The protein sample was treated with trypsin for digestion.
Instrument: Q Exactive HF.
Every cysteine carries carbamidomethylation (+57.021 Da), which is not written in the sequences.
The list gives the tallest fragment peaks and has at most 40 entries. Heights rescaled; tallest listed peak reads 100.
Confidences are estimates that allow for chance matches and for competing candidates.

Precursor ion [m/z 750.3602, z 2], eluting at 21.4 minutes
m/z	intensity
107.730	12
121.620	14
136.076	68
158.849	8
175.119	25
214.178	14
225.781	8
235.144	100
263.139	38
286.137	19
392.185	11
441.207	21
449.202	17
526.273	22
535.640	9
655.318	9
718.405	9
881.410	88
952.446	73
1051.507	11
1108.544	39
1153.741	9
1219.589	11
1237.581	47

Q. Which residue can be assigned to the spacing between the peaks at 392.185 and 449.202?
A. Gap of 57.017 observed, consistent with residue mass 57.021 for glycine (G).

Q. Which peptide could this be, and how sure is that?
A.
1. YVEGVAPEEHVDR | 99%

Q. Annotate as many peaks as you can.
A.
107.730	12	?
121.620	14	?
136.076	68	imm(Y)
158.849	8	?
175.119	25	y(1)
214.178	14	?
225.781	8	?
235.144	100	a(2)
263.139	38	b(2)
286.137	19	?
392.185	11	b(3)
441.207	21	y(7)++
449.202	17	b(4)
526.273	22	y(4)
535.640	9	?
655.318	9	y(5)
718.405	9	?
881.410	88	y(7)
952.446	73	y(8)
1051.507	11	y(9)
1108.544	39	y(10)
1153.741	9	?
1219.589	11	?
1237.581	47	y(11)

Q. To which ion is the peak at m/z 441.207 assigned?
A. At m/z 441.207: y(7)++, corresponding to the last 7 residues (PEEHVDR), charge 2+.